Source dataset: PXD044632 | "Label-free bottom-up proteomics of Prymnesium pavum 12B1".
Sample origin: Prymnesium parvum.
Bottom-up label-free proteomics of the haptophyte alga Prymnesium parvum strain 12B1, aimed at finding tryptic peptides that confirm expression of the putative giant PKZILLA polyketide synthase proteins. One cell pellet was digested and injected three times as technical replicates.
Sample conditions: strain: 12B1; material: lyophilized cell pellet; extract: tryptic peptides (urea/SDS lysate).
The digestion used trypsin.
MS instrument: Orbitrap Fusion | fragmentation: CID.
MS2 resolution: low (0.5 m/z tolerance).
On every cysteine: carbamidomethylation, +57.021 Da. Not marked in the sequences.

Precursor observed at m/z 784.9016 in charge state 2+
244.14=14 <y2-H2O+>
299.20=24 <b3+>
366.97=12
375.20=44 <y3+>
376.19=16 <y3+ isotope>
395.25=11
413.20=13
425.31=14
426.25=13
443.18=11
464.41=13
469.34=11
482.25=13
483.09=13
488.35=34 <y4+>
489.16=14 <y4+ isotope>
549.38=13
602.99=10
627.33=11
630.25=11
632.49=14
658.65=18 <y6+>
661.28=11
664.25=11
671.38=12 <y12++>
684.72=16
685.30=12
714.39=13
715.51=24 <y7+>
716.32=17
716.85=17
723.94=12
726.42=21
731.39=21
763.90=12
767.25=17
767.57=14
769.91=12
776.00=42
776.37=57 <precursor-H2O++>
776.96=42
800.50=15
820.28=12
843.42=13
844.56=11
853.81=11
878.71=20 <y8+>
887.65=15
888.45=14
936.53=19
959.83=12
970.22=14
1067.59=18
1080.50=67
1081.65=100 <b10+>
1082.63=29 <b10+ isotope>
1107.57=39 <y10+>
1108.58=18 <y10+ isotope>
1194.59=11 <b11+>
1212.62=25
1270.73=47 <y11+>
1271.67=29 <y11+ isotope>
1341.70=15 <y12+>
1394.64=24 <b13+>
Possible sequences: {"NLAYNDYGGLILSR": "confident"}
Modifications: none; Molecular formula: C70H109N19O22; Precursor error: -6.9 ppm; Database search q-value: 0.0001; Species: Prymnesium parvum